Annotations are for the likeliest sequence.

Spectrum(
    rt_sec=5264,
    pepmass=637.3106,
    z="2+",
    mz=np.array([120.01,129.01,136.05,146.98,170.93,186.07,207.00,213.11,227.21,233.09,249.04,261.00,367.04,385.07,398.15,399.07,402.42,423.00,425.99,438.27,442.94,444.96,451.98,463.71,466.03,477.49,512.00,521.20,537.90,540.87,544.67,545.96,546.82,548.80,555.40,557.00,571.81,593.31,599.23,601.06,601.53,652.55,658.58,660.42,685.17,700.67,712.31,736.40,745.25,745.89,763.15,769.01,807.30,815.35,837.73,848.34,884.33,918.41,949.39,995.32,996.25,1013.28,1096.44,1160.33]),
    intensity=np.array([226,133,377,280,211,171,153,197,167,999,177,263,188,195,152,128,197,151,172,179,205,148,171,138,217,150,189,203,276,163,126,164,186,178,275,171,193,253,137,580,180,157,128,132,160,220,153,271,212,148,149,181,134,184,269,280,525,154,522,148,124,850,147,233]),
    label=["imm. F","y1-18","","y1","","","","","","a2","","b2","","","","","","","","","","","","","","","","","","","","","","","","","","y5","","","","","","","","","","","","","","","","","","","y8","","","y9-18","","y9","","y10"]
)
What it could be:
1. IFESGM(ox)GEFLK [0.99]
Molecular formula: C58H88N12O18S
Monoisotopic mass: 1272.6060 Da
Mass error: +0.5 ppm
Share of listed intensity explained: 27%
Bonds covered: 5 of 10
Order not fixed by the main ion series: S4-M6, G7-L10

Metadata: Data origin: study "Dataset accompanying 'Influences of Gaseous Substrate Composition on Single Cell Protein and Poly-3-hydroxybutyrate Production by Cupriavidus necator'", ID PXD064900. The sample originates from Cupriavidus necator H16. Cupriavidus necator was grown in bioreactors on different H2:CO2 gas ratios (1:1, 3:1, 8:1) to study single cell protein and PHB production. Cell pellets were sampled on days 0, 1 and 7 for label-free proteomics to compare protein expression across gas ratios and time. Digestion was done with trypsin. Spectra from Orbitrap Fusion Lumos. The fragment scans are low resolution (about ±0.5 m/z).